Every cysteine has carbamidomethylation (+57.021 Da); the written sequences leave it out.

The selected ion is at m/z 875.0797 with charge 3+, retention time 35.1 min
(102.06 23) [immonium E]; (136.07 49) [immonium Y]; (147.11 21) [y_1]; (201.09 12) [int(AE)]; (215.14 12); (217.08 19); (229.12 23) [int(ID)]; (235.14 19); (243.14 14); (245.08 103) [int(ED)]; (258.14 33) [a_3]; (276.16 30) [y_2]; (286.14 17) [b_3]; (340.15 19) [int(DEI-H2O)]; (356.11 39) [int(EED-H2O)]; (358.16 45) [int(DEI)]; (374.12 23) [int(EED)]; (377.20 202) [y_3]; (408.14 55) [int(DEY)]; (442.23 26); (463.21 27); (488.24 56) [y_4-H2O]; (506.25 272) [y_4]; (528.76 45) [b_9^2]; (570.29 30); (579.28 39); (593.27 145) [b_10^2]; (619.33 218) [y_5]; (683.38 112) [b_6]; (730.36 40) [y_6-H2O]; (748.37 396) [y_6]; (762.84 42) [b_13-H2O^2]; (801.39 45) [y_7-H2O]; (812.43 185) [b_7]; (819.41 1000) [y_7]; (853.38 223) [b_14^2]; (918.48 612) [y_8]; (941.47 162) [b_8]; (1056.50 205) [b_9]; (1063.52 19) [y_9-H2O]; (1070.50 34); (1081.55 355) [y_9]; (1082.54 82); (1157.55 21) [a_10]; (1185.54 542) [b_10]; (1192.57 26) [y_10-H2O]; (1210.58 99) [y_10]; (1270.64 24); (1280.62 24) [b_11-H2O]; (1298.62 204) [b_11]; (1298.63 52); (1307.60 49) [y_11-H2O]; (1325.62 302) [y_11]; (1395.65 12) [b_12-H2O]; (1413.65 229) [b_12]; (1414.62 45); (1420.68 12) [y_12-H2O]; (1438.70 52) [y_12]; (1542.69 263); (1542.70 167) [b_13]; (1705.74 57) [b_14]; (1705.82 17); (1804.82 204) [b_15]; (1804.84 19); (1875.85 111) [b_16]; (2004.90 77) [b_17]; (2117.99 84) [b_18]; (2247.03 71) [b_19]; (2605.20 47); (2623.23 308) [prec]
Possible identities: {"DGLRQLEEDEIDEYVAEIETEK": "confident, 99%"}
Chemical formula: C111H175N27O46
Calculated mass: 2622.2185 Da
Mass error: -0.4 ppm
Explained intensity: 91%
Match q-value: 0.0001
Order not shown by the fragments: D1-L3, R4-L6

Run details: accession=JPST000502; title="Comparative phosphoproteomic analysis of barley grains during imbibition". Conditions of this sample: organism: Hordeum vulgare; strain: Golden Promise; material: embryo; extract: phosphopeptide enrichment (HAMMOC, titania). The enzyme used for digestion was trypsin. The instrument used was TripleTOF 5600.